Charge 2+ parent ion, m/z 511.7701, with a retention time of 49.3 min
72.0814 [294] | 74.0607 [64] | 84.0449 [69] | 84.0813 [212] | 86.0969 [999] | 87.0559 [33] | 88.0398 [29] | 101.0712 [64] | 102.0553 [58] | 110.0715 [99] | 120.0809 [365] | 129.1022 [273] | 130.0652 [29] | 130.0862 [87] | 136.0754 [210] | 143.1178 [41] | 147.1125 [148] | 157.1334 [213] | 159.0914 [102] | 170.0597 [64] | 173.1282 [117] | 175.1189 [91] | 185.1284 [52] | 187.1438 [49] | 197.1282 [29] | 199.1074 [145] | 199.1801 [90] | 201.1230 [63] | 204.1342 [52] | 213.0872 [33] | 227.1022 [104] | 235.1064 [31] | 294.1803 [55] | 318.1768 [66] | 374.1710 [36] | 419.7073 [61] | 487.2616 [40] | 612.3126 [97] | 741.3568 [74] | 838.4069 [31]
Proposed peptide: ALPEFFNGK (confident, 99%)
PTMs: none
Molecular formula: C49H71N11O13
Precursor error: +2.3 ppm
Explained intensity: 67%
Bond coverage: 6 of 8
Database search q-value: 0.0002
Ion assignments: 84.0449 is E-H2O immonium; 84.0813 is K-NH3 immonium; 86.0969 is L/I immonium; 87.0559 is N immonium; 102.0553 is E immonium; 120.0809 is F immonium; 129.1022 is y1-H2O; 130.0862 is y1-NH3; 147.1125 is y1; 157.1334 is a2; 185.1284 is b2; 199.1074 is internal-PE-CO; 204.1342 is y2; 227.1022 is internal-PE; 318.1768 is y3; 374.1710 is internal-PEF; 419.7073 is y7^2; 612.3126 is y5; 741.3568 is y6; 838.4069 is y7

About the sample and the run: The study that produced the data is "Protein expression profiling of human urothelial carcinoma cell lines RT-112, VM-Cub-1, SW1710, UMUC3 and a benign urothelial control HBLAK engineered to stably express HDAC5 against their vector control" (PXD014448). The sample is from Homo sapiens. Experimental condition: strain: VM-CUB-1; material: cultured cells; genotype: HDAC5 overexpression (lentiviral); health: urothelial carcinoma; medium: DMEM GlutaMAX with 10% fetal calf serum. The proteins had been digested by trypsin. The measurements used Q Exactive as the mass spectrometer and HCD for fragmentation.